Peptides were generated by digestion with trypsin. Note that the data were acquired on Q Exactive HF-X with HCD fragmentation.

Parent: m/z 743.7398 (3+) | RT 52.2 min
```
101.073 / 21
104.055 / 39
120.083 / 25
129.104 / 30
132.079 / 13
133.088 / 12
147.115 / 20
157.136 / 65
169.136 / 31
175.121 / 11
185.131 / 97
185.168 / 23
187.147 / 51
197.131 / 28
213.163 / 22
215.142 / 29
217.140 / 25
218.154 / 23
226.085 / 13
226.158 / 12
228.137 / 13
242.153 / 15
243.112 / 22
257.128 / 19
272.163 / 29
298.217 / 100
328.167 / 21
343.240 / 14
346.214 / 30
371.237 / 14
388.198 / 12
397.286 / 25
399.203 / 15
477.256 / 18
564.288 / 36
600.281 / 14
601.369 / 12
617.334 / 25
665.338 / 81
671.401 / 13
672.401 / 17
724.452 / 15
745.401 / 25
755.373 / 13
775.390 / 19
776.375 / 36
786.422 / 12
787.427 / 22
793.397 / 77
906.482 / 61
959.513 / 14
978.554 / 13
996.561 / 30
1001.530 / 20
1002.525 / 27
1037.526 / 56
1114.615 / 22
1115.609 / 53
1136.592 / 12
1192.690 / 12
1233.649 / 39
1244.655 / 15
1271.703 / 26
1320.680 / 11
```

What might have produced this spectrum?
AILVGAQAANSPVMIQTSMGAAK (99%)

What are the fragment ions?
298.217 = b3+, 185.131 = b2+, 665.338 = y7+, 793.397 = y8+, 157.136 = a2+, 906.482 = y9+, 1037.526 = y10+, 1233.649 = y12+, 104.055 = M immonium, 564.288 = y6+, 776.375 = y8-NH3+, 169.136 = internal-PV-CO, 996.561 = b11+, 346.214 = y4+, 129.104 = y1-H2O+, 272.163 = y3-NH3+, 197.131 = internal-PV, 397.286 = b4+, 617.334 = y12++, 185.168 = internal-LV-CO, 218.154 = y2+, 213.163 = internal-LV, 328.167 = internal-GAQA, 101.073 = Q immonium, 147.115 = y1+, 775.390 = y8-H2O+, 257.128 = internal-GAQ, 477.256 = y5+, 724.452 = b8+, 242.153 = internal-IQ, 228.137 = internal-VGA, 978.554 = b11-H2O+, 1192.690 = b13+, 388.198 = y8-H2O++, 1136.592 = y11+, 1320.680 = y13+

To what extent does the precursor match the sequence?
We calculate m/z 743.7292, so the error is +14.3 ppm.

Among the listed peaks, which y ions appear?
y1, y2, y4, y5, y6, y7, y8, y9, y10, y11, y12 and y13.

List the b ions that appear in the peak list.
b2, b3, b4, b8, b11 and b13.